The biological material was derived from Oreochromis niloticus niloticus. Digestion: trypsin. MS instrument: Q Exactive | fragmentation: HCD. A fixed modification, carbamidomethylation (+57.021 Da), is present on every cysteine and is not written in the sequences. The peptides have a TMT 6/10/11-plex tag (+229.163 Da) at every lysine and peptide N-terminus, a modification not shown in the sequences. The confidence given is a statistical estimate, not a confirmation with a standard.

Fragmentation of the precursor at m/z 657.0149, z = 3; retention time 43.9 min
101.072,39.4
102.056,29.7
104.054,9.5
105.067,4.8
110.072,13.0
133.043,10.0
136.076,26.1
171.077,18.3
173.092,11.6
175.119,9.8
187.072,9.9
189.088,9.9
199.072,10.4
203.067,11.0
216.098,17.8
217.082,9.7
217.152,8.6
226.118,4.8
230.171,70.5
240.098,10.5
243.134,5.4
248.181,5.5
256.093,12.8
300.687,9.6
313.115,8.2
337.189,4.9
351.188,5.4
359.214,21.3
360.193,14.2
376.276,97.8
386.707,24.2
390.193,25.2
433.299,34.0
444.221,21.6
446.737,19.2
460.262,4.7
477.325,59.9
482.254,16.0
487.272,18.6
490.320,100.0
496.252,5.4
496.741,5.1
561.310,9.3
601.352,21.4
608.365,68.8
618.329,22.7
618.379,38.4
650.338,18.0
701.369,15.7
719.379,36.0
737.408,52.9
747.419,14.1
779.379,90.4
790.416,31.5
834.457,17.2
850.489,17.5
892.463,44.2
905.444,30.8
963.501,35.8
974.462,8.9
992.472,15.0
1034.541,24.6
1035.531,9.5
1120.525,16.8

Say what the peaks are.
- y1, 376.28
- y2, 433.30
- y2++, 217.15
- y3, 490.32
- y4, 618.38
- y5, 747.42
- y6, 834.46
- b1, 359.21
- b2, 487.27
- b3, 650.34
- b4, 779.38
- b5, 892.46
- b6, 963.50
- b7, 1034.54
- y4-NH3, 601.35
- int. TS-H2O, 171.08
- int. AT, 173.09
- int. TS, 189.09
- int. SE-H2O, 199.07
- int. SE, 217.08
- int. EL, 243.13
- imm. Q, 101.07
- imm. E, 102.06
- imm. Y, 136.08
- whole tag, 230.17

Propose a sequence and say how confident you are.
EQYELAATSEQGGK (confident)

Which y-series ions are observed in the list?
y1, y2, y3, y4, y5 and y6.

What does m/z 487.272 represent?
At m/z 487.272 the ion is b2, which denotes the first 2 residues (EQ), charge 1+.